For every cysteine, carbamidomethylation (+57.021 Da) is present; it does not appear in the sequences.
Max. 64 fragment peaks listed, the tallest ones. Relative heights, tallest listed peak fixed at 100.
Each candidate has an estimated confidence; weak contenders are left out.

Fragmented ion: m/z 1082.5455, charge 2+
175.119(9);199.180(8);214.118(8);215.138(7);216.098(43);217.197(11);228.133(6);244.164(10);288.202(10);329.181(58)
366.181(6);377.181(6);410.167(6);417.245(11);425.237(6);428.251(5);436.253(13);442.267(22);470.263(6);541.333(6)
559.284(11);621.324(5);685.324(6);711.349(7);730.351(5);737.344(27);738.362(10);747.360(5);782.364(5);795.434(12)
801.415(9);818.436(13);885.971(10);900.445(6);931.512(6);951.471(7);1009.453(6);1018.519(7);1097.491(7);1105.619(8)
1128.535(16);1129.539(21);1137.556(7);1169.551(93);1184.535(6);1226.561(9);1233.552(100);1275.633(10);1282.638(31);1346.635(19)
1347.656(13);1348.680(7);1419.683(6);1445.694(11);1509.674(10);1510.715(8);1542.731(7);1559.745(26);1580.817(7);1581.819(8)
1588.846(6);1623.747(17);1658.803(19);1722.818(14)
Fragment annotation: y1 175.119, internal VN 214.118, b2 216.098, internal NL 228.133, y2 288.202, b3 329.181, internal VNY 377.181, y3 417.245, b4-NH3 425.237, b4 442.267, b5 541.333, y6 747.360, b7-NH3 801.415, b7 818.436, b8 931.512, y10-CH4SO 1169.551, y10 1233.552, y11-CH4SO 1282.638, y11 1346.635, y12-CH4SO 1445.694, y13-CH4SO 1559.745, y13 1623.747, y14-CH4SO 1658.803, y14 1722.818
ID: TNLIVNYLPQNM[Oxidation]SQDELR (90%)
Modified residues: oxidation on M12
Calculated monoisotopic mass: 2163.0630 Da
Share of listed intensity explained: 61%
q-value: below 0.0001
Source protein: ELAV-like protein 1a isoform X1 (elavl1a, A0AC58GEJ1)
Location: 34-51
Taxon: Danio rerio
Residues whose order the peaks leave open: T1-N2, N6-Y7, P9-M12, S13-D15

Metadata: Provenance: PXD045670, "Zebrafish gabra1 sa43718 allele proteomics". Organism(s): Danio rerio. Conditions of this sample: material: whole brain homogenate. Digested with trypsin. The spectra were recorded on Q Exactive.